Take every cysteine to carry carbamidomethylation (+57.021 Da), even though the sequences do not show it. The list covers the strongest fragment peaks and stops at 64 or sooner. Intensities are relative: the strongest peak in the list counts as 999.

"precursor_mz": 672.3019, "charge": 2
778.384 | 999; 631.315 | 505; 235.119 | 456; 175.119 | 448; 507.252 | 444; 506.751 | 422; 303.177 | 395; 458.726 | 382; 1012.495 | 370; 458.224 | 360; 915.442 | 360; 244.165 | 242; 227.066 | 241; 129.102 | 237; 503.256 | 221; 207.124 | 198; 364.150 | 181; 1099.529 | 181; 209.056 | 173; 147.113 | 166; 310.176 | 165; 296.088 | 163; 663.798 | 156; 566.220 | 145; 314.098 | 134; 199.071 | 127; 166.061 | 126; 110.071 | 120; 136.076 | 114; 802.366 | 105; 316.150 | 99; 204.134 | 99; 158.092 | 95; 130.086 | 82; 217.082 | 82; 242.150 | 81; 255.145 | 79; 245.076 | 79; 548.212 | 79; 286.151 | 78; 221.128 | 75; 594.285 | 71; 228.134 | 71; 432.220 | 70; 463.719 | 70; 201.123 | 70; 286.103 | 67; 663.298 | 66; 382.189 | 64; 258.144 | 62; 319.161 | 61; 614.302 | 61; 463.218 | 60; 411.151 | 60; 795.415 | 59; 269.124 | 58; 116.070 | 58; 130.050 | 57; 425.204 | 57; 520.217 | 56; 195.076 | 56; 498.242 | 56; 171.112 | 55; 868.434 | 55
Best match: [Acetyl]-DSSPHFQAEQR
Conf.: 99%
Chemical formula: C56H82N18O21
Calculated monoisotopic mass: 1342.5902 Da
Mass error: -0.7 ppm
Explained intensity: 67%
Backbone bonds with an ion: 9 of 10
Protein match: SUN domain-containing protein 2 (SUN2, Q9UH99)
Protein positions: 265-275
Residues the ladder does not order: D1-S2
Fragment assignments:
778.384  y6
631.315  y5
235.119  int PH
175.119  y1
507.252  y8²⁺+i
506.751  y8²⁺
303.177  y2
458.726  y7²⁺+i
1012.495  y8
458.224  y7²⁺
915.442  y7
227.066  b2-H2O
503.256  y4
207.124  int PH-CO
1099.529  y9
566.220  b5
314.098  b3-H2O
110.071  immonium H
158.092  y1-NH3
217.082  a2
245.076  b2
548.212  b5-H2O
286.151  y2-NH3
432.220  y3
663.298  precursor-H2O²⁺
382.189  int PHF
411.151  b4-H2O
130.050  a1
498.242  y8-NH3²⁺

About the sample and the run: Sampled organism(s): Homo sapiens. Conditions of this sample: clinical group: histologically normal; time: adult; material: CD8+ T cells; extract: SDS-PAGE gel protein fractionation; method: gel fractionation, LTQ Orbitrap Elite; fraction: 10. The peptides come from proteins digested with trypsin. Fragmentation method: HCD.